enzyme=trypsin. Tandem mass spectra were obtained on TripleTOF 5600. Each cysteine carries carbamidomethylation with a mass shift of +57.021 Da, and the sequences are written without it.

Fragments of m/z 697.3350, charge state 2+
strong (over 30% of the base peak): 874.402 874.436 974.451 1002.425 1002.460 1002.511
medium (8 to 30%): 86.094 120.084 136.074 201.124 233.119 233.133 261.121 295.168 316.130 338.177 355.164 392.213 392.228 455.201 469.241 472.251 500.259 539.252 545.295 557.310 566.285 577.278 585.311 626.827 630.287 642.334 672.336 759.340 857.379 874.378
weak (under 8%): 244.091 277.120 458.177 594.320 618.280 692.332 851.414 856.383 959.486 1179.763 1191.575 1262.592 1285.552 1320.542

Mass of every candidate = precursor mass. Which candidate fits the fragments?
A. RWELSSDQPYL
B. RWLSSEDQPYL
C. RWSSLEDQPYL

A
b and y ions matched to peaks: 7 for A, 5 for B and 5 for C.

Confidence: 0.99
Peak labels: {"y2": 295.168, "y3": 392.213, "b4": 585.311, "b5": 672.336, "b7": 874.402, "b8": 1002.460, "b10": 1262.592, "y5-NH3": 618.280, "b3-NH3": 455.201, "b7-H2O": 856.383, "b7-NH3": 857.379, "imm(L/I)": 86.094, "imm(Y)": 136.074}